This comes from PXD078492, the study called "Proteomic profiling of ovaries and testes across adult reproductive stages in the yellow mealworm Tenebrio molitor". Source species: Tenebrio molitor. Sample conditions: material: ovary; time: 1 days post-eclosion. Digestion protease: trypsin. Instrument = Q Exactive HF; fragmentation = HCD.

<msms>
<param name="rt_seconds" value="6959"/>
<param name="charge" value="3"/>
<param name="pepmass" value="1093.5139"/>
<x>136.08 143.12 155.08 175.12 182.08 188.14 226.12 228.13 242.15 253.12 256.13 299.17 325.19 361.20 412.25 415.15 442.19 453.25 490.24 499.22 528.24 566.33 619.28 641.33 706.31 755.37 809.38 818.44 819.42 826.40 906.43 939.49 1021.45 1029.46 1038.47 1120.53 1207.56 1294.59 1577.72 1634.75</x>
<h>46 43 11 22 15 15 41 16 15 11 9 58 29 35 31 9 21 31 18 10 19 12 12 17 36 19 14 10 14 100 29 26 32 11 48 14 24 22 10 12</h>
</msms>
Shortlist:
  (cam)-IQINDNALYTPGTGEGPWSSVDSLSEEWR, 0.70
  another sequence or form, 0.30
Measured neutral mass: 3277.520 Da
Fragment matches: 175.12 y1, 361.20 y2, 490.24 y3, 619.28 y4, 706.31 y5, 906.43 y7, 1021.45 y8, 1120.53 y9, 1207.56 y10, 1294.59 y11, 1577.72 y13, 1634.75 y14, 1038.47 y19 2+, 299.17 b2, 412.25 b3, 641.33 b5, 755.37 b6, 826.40 b7, 939.49 b8, 1029.46 y19-H2O 2+, 809.38 b7-NH3, 143.12 a1, 155.08 int. PG, 228.13 int. IN, 242.15 int. QI, 256.13 int. TPG, 415.15 int. NDNA, 442.19 int. PGTGE, 499.22 int. PGTGEG, 136.08 immonium Y